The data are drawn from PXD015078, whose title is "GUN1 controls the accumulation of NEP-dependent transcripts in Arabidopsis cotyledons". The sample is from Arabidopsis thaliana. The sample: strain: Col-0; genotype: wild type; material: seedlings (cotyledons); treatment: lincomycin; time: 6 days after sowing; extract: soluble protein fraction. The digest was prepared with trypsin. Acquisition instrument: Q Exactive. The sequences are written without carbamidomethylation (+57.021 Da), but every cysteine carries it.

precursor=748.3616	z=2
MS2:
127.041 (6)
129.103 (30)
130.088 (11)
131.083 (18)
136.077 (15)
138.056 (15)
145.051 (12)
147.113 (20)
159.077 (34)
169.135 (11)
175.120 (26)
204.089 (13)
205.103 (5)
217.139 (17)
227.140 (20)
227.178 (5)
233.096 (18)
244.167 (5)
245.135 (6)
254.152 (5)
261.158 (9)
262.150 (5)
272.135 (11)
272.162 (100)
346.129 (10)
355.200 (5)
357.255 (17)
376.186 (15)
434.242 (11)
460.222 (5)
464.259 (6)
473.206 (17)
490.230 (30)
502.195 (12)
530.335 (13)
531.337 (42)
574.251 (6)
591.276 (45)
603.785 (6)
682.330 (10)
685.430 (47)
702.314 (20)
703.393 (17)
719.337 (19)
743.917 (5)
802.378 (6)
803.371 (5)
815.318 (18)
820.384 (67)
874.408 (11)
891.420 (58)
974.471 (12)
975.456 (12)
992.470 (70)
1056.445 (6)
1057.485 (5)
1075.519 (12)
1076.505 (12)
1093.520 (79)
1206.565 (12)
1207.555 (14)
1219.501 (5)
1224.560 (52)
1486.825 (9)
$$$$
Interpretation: SAIMTTATQTNNDK
Assignment confidence: 0.99
Next best: none
Mods: none
Molecular formula: C59H102N18O25S
Precursor mass error: +6.8 ppm
Cleavages seen: 11 of 13
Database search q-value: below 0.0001
Residues whose order the peaks leave open: S1-A2, N12-D13
Peak identities:
129.10 y1-H2O
130.09 y1-NH3
131.08 a2
147.11 y1
159.08 b2
205.10 int. MT-CO
217.14 int. IM-CO
233.10 int. MT
244.17 a3
245.14 int. IM
254.15 b3-H2O
272.16 b3
376.19 y3
473.21 y4-NH3
490.23 y4
574.25 y5-NH3
591.28 y5
603.79 y11-H2O 2+
702.31 y6-NH3
719.34 y6
802.38 y7-H2O
820.38 y7
891.42 y8
992.47 y9
1075.52 y10-H2O
1093.52 y10
1224.56 y11